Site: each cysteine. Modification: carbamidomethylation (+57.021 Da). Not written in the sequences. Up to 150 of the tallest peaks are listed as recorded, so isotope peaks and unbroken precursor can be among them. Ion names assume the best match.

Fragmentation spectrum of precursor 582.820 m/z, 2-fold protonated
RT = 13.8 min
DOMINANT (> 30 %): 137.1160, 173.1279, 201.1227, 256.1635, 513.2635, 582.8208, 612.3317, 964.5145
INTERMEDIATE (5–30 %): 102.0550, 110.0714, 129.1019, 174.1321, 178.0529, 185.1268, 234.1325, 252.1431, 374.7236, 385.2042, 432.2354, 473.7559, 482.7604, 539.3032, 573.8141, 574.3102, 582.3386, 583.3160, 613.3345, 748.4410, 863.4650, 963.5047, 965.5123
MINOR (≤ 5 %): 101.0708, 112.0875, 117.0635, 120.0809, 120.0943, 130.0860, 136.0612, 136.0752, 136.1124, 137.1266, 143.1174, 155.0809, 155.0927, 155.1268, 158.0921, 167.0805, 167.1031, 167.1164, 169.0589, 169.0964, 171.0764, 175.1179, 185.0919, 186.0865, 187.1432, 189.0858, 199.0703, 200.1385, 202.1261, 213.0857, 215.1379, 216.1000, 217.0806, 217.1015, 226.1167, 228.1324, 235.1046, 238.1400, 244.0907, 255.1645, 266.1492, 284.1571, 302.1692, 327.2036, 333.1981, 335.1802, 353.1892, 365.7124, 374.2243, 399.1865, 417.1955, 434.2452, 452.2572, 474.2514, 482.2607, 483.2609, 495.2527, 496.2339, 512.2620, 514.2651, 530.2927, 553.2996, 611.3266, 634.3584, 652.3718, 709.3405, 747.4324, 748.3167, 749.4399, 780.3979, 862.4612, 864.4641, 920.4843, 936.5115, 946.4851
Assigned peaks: 101.0708: imm Q | 102.0550: imm E | 167.1164: y1-H2O+ | 173.1279: a2+ | 174.1321: a2+ isotope | 185.1268: y1+ | 187.1432: int(LT-CO) | 189.0858: int(TD-CO) | 199.0703: int(TD-H2O) | 200.1385: int(VQ-CO) | 201.1227: b2+ | 202.1261: b2+ isotope | 215.1379: int(LT) | 217.0806: int(TD) | 228.1324: int(VQ) | 252.1431: int(DK(+8)) | 256.1635: y2+ | 284.1571: b3-H2O+ | 302.1692: b3+ | 335.1802: int(TDK(+8)-H2O) | 353.1892: int(TDK(+8)) | 374.7236: y6++ | 385.2042: y3+ | 399.1865: b4-H2O+ | 417.1955: b4+ | 432.2354: y7++ | 452.2572: int(TDK(+8)V) | 473.7559: y8-H2O++ | 474.2514: y8-NH3++ | 482.7604: y8++ | 483.2609: y8++ isotope | 495.2527: y4-H2O+ | 496.2339: y4-NH3+ | 513.2635: y4+ | 514.2651: y4+ isotope | 530.2927: y9-H2O++ | 539.3032: y9++ | 553.2996: b5+ | 573.8141: precursor-H2O++ | 574.3102: precursor-H2O++ isotope | 582.8208: precursor++ | 612.3317: y5+ | 613.3345: y5+ isotope | 634.3584: b6-H2O+ | 652.3718: b6+ | 748.4410: y6+ | 749.4399: y6+ isotope | 863.4650: y7+ | 864.4641: y7+ isotope | 964.5145: y8+ | 965.5123: y8+ isotope
Sequence: SLTDK(+8)VQEAR(+10) - 0.99
Mods: a heavy SILAC label on K5 and a heavy SILAC label on R10 | Elemental formula: C35[13C]12H83N9[15N]6O18 | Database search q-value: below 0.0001 | Observed mass: 1163.625 Da

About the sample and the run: Sample: Homo sapiens. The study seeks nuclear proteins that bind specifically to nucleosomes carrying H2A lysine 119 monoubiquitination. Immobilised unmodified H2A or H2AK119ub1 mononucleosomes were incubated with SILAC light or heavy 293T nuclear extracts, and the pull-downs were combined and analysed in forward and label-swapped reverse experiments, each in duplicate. The peptides result from digestion with trypsin. The spectra come from Q Exactive, and fragmentation was by HCD.